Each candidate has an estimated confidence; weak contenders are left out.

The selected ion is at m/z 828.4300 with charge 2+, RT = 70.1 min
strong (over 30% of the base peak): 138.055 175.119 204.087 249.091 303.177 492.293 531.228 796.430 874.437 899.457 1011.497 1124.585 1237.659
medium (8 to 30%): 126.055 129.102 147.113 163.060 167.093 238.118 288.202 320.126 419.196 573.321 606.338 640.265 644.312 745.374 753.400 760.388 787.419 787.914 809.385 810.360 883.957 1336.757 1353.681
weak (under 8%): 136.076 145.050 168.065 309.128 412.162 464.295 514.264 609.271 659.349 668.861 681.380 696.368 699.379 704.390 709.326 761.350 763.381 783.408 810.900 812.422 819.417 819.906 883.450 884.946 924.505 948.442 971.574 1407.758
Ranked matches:
* M[Oxidation]TAVLLHNTQLDQR (99%)
Formula: C69H118N22O23S; Monoisotopic mass: 1654.8461 Da; Explained intensity: 46%; Precursor neutral mass: 1654.845 Da; Order not fixed by the main ion series: M1-T2, Q10-D12
Marked peaks: 175.12 y1, 249.09 b2, 303.18 y2, 320.13 b3, 419.20 b4, 514.26 b5-H2O, 659.35 y5, 668.86 y11++, 704.39 y12++, 760.39 y6, 796.43 parent-CH4SO++, 819.42 parent-H2O++, 819.91 parent-NH3++, 874.44 y7, 1011.50 y8, 1124.59 y9, 1237.66 y10, 1336.76 y11, 1353.68 b12, 1407.76 y12

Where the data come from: The sample analysed here came from Homo sapiens. Sample details: run type: fraction series; strain: HEK293; material: cells; dose: 250 µg peptide; fraction: 06. Fragmentation = HCD.